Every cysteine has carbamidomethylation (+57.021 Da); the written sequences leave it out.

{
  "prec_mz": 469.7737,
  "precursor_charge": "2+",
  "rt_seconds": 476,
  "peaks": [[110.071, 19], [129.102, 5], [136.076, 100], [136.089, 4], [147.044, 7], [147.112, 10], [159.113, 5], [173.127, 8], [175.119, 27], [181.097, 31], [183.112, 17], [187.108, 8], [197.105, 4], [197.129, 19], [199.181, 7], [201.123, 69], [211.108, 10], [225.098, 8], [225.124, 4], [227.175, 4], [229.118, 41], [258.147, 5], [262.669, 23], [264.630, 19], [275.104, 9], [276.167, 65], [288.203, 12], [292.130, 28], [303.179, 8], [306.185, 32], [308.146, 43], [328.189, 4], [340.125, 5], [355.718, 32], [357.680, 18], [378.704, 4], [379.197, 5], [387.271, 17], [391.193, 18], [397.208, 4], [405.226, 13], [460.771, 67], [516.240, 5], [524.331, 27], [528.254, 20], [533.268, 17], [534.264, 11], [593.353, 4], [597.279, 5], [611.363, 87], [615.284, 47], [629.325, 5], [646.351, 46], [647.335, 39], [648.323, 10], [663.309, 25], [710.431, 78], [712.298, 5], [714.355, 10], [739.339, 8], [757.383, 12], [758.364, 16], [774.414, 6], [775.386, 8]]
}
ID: EVVSHVIR, 0.99
Elemental formula: C41H71N13O12 | Theoretical neutral mass: 937.5345 Da | Backbone bonds with an ion: 6 of 7 | Neutral mass: 937.533 Da
Peak labels: 110.07 imm. H, 159.11 VS-CO internal, 175.12 y1, 187.11 VS internal, 197.11 SH-CO internal, 201.12 a2, 211.11 b2-H2O, 225.10 SH internal, 229.12 b2, 262.67 y4²⁺, 288.20 y2, 306.19 y5²⁺, 328.19 b3, 355.72 y6²⁺, 387.27 y3, 397.21 b4-H2O, 460.77 parent-H2O²⁺, 524.33 y4, 534.26 b5-H2O, 593.35 y5-H2O, 611.36 y5, 710.43 y6

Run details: The biological material was derived from Scophthalmus maximus. Sample details: material: liver lipid droplets; time: 48 hours post-injection; treatment: PBS injection (control). The sample was digested using trypsin. MS/MS on Q Exactive HF, fragmentation by HCD.